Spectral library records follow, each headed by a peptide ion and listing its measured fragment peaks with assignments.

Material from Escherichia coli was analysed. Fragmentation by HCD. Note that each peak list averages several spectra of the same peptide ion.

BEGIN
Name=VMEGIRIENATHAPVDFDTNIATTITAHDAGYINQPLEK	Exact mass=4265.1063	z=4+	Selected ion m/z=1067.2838
m/z	intensità [%]	assegnazione
340.190	6	int. PLE
486.296	44	y4
574.254	6	int. PVDFD
654.338	8
662.349	20
667.342	28	b12-H2O²⁺
676.347	57	b12²⁺
692.850	11	y12²⁺
697.869	14
711.866	100	b13²⁺
728.396	13	y6
809.927	9	b15²⁺
841.485	8	y7
860.761	6
867.440	21	b16²⁺
902.429	6
918.019	11
941.477	7
948.813	10	y26³⁺
972.000	6	y18²⁺
972.496	11	y27³⁺
998.490	13	b18²⁺
1018.517	9
1025.510	56	b9-NH3
1045.517	10	b29³⁺
1046.193	10
1051.491	65
1058.528	6
1061.567	13	y9
1063.033	13	parent-NH3⁴⁺
1063.284	19	parent-NH3⁴⁺+i
1063.540	20	parent-NH3⁴⁺+2i
1088.541	7
1106.039	18	b20²⁺
1113.576	8	b10
1132.608	19	y10
1136.101	9	y21²⁺
1142.894	10
1162.581	10	b21²⁺
1170.600	6
1180.585	9
1193.603	6	y22²⁺
1196.617	12	b11-H2O
1198.098	6	b22²⁺
1198.601	12	b22²⁺+i
1214.628	43	b11
1216.627	10
1218.604	8
1247.632	19	y11
1260.950	8	b35³⁺
1267.143	11	y23²⁺
1290.640	6	b24-NH3²⁺
1324.659	11	y24²⁺
1351.687	17	b12
1374.686	7
1384.698	22	y12
1394.723	7	a13
1414.205	10	y26-NH3²⁺
1422.717	96	b13
1455.726	10	y13
1458.237	10	y27²⁺
1556.783	19	y14
1871.961	6	y17
1942.996	7	y18
END
Assignment confidence: secure

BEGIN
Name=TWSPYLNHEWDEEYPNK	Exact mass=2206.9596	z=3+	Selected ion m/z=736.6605
m/z	intensità [%]	assegnazione
157.097	6	int. SP-CO
159.092	18	W immonium
167.081	4	int. SP-H2O
169.076	4
169.097	11
170.060	4
171.076	8
173.128	10
175.119	11
181.097	28
185.092	7	int. SP
185.165	4
187.087	41
199.180	4
201.123	21
212.103	23	int. PN
213.087	5
226.118	9
229.118	16
230.113	7
233.128	10
243.112	4
244.129	5	y2-NH3
246.108	4
249.160	8
252.108	4	int. NH
258.108	11
260.139	100	a2
260.196	7
261.155	15	y2
272.123	5
282.180	14
288.134	57	b2
323.171	7
330.145	8	int. SPY-H2O
340.198	8	y3-H2O
341.181	17	y3-NH3
348.155	11	int. SPY
358.208	86	y3
374.208	5	int. PYL
375.166	9	b3
521.272	22	y4
625.308	5	int. PYLNH
650.313	4	y5
712.339	4
754.351	5	int. PYLNHE
779.356	8	y6
841.383	8
868.881	5	y13²⁺
894.382	7	y7
917.407	9	y14²⁺
946.536	6
952.416	4	y15-NH3²⁺
960.923	12	y15²⁺
1055.454	4
1080.463	11	y8
1142.492	4
1209.504	9	y9
1314.545	4
1346.557	7	y10
1400.570	10
1460.604	7	y11
1477.603	5
1563.632	11
END
Assignment confidence: secure

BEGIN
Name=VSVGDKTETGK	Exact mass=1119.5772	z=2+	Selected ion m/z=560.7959
m/z	intensità [%]	assegnazione
129.103	57	y1-H2O
130.087	10	y1-NH3
141.103	5
147.113	20	y1
159.113	72	a2
169.098	7	b2-H2O
175.120	16
186.124	5	y2-H2O
187.108	56	b2
204.135	18	y2
215.140	13
248.161	16
268.166	12	b3-H2O
272.125	5	int. VGD
283.141	5
301.152	4	int. GDK
302.798	6
305.183	22	y3
347.230	9
359.157	4	int. SVGD
418.212	28	y8²⁺
434.226	7	y4
467.747	51	y9²⁺
502.258	7	y10-H2O²⁺
511.263	74	y10²⁺
517.263	5	y5-H2O
531.243	6
535.274	20	y5
551.792	7	parent-H2O²⁺
630.312	5
663.369	20	y6
717.343	5
731.359	4
778.396	13	y7
791.348	10
816.412	4	b8
817.408	13	y8-H2O
818.399	6	y8-NH3
835.418	100	y8
862.386	30
916.477	5	y9-H2O
934.487	37	y9
993.426	22
1021.519	30	y10
END
Assignment confidence: secure